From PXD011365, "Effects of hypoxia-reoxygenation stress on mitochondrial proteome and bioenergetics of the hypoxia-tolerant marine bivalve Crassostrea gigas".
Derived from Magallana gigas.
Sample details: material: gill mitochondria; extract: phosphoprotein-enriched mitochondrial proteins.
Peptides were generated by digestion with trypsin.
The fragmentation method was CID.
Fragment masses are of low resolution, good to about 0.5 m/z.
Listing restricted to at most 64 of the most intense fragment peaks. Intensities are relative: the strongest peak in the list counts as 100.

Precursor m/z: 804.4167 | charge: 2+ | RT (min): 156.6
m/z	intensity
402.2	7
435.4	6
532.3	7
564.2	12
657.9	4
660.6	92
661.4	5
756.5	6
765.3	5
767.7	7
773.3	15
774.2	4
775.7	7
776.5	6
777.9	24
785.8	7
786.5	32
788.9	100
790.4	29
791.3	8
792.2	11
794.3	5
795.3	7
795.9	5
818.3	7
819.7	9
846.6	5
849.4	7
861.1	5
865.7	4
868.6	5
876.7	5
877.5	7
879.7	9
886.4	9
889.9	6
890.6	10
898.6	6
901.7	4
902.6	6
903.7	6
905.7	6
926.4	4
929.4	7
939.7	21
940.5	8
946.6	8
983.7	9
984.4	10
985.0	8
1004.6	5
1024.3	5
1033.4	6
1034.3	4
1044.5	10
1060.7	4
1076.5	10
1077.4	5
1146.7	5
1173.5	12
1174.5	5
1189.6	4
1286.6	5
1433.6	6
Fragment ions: 402.2 -> b_3; 435.4 -> y_3; 564.2 -> y_4; 660.6 -> y_10++; 773.3 -> y_6-NH3; 774.2 -> y_6-NH3 isotope; 790.4 -> y_6; 791.3 -> y_6 isotope; 818.3 -> b_6; 929.4 -> y_7-NH3; 946.6 -> y_7; 1044.5 -> b_8; 1076.5 -> y_8-NH3; 1077.4 -> y_8-NH3 isotope; 1173.5 -> b_9; 1174.5 -> b_9 isotope; 1189.6 -> y_9-NH3; 1286.6 -> b_10; 1433.6 -> b_11
Peptide candidates: {"(ac)-MDILFRPEEIFR": "99%"}
PTMs: acetylation on the N-terminus
Formula: C74H114N18O20S
Theoretical neutral mass: 1606.8177 Da
Precursor mass error: +0.7 ppm
Bond coverage: 8 of 11
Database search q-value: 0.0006
Observed mass: 1606.819 Da
Order not shown by the fragments: M1-D2, L4-F5, P7-E8